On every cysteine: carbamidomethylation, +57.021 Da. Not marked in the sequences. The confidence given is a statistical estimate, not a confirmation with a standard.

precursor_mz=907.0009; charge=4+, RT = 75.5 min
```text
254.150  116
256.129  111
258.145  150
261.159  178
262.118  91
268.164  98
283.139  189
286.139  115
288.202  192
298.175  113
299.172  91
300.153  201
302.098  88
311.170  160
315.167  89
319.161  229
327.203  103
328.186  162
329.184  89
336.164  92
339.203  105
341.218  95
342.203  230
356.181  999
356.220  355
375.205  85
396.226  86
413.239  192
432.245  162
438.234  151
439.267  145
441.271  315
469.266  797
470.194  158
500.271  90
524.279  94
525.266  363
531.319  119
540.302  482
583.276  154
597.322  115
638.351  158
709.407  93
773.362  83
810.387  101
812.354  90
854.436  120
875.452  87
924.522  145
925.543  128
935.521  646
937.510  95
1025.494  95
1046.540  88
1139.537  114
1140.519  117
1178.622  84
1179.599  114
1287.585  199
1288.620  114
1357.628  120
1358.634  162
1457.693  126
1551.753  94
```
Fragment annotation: 258.145 -> int(LSG); 283.139 -> int(PGQ); 298.175 -> int(PSL); 299.172 -> int(GQL); 300.153 -> int(DLA); 311.170 -> int(PVN); 328.186 -> a(3); 329.184 -> int(LQS); 342.203 -> int(LDL); 356.181 -> b(3); 396.226 -> int(PGQL); 413.239 -> int(LDLA); 438.234 -> y(4); 439.267 -> int(PVNK); 441.271 -> a(4); 469.266 -> b(4); 524.279 -> int(PGQLQ); 525.266 -> y(5); 540.302 -> b(5); 638.351 -> y(6); 935.521 -> y(9)
Best match: (fo)-VLDLAIPVNKPGQLQSFLLSGTQNQPSLLSGFSK
Estimated confidence: tentative

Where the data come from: Protein cleavage by trypsin. Acquired with HCD fragmentation.